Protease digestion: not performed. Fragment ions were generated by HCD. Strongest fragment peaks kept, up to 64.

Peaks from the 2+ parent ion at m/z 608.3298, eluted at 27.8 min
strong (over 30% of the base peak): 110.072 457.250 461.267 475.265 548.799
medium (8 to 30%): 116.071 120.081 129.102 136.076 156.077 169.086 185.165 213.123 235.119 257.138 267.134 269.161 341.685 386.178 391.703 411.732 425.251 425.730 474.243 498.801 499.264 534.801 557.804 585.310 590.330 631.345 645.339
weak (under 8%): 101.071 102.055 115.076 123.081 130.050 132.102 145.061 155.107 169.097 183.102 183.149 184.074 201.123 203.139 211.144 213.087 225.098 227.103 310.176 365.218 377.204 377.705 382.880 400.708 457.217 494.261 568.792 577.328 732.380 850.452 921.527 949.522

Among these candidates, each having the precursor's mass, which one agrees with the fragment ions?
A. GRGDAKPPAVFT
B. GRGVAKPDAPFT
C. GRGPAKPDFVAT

(A)
Totals of matched b and y ions: 11 for A, 4 for B and 1 for C.

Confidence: firm
Ion assignments: 475.265 b10++, 548.799 b11++, 585.310 b6, 425.730 b9++, 120.081 F immonium, 631.345 y6, 267.134 y2, 386.178 b4, 341.685 b7++, 365.218 internal PPAV, 949.522 b10, 102.055 y1-H2O, 850.452 b9, 921.527 a10, 457.217 b5